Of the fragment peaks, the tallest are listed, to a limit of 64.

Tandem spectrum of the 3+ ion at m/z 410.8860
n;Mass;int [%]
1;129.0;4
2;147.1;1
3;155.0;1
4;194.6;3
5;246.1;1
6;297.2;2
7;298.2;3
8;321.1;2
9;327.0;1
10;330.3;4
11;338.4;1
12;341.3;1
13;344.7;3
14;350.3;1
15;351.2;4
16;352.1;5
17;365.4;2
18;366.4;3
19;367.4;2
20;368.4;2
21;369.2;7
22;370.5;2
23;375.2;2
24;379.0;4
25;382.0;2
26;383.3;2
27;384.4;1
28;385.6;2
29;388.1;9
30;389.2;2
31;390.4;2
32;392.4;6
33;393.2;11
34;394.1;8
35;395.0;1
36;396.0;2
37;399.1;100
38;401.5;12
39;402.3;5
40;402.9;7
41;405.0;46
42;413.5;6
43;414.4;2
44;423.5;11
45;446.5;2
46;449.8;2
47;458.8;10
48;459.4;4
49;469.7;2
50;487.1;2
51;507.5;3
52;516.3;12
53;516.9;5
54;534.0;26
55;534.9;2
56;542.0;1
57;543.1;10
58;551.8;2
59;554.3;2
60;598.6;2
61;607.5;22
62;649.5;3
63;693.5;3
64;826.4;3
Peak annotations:
mz,ion
330.3,y(5)²⁺
423.5,y(7)²⁺ +AD
458.8,y(8)²⁺ +A
516.3,y(9)²⁺ +D
534.0,b(10)-H2O²⁺
388.1,y(6)²⁺ or y(3)
543.1,b(10)²⁺ or y(10)-H2O²⁺
405.0,parent-H2O³⁺
Peptide call: QADAADRDLKK (0.99)
Chemical formula: C50H87N17O19
Calculated monoisotopic mass: 1229.6364 Da
Backbone bonds with an ion: 4 of 10
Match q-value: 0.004
Observed mass: 1229.636 Da
Stretches of unproven order: Q1-A2, A5-D6, R7-K11

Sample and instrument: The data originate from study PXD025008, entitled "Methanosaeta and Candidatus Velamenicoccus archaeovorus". Sample conditions: run type: fraction series; organism: Methanosaeta and Candidatus Velamenicoccus archaeovorus (enrichment culture); material: cells; medium: methanogenic medium with limonene as carbon source; extract: 10 000 S pellet (10kS cells); fraction: gel slice 01. Proteins were cut into peptides with trypsin. Mass spectrometer: LTQ Orbitrap Velos. Fragmentation method: CID. Fragment tolerance: 0.5 m/z.